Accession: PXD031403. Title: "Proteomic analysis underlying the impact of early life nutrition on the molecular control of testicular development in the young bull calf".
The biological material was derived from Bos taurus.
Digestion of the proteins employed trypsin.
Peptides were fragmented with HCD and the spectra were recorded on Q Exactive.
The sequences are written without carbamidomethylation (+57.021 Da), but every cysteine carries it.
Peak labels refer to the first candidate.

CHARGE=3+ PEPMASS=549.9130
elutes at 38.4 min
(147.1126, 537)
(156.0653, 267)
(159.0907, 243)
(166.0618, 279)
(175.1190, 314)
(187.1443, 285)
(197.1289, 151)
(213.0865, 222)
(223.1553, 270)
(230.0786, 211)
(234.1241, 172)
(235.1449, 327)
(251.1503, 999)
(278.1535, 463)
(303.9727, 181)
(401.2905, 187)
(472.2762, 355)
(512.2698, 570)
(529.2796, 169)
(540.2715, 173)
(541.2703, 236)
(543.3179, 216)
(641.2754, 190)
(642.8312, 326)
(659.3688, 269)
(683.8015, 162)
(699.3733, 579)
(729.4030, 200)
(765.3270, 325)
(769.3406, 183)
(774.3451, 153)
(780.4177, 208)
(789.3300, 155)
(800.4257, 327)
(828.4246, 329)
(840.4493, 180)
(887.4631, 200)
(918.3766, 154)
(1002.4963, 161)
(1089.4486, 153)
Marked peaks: 175.1190 is y1+
Peptide call: HPVAEYMEHYESR
Probability correct: 60%
Other candidates: another sequence or form (40%)